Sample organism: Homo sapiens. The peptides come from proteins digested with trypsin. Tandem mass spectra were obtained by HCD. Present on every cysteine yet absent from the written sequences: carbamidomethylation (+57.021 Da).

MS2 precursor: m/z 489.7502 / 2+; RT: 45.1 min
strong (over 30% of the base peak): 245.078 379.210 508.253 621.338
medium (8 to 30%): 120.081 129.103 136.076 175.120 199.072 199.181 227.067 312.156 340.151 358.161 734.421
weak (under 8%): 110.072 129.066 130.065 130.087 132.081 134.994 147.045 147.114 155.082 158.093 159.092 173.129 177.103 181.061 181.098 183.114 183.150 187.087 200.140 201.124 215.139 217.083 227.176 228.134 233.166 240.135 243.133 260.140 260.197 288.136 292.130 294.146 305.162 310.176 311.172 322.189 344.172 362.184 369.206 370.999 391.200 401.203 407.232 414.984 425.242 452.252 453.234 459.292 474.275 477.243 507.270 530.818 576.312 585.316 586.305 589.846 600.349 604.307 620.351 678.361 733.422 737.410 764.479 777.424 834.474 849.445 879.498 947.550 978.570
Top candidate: EDIIQ[+0.9840]GFR
Estimated confidence: 0.99
Modified residues: deamidation on Q5
Explained intensity: 69%
Bond coverage: 7 of 7
Protein match: X-ray repair cross-complementing protein 5 (XRCC5, P13010)
Protein's organism: Homo sapiens
Measured neutral mass: 977.486 Da
Interpreted peaks:
- 508.253: y4
- 621.338: y5
- 379.210: y3
- 245.078: b2
- 734.421: y6
- 227.067: b2-H2O
- 120.081: imm(F)
- 175.120: y1
- 199.181: II-CO internal
- 358.161: b3
- 340.151: b3-H2O
- 849.445: y7
- 243.133: IQ[+0.9840] internal
- 217.083: a2
- 215.139: IQ[+0.9840]-CO internal
- 311.172: y5²⁺
- 158.093: y1-NH3
- 227.176: II internal
- 362.184: y3-NH3
- 305.162: y2-NH3
- 322.189: y2
- 453.234: b4-H2O
- 604.307: y5-NH3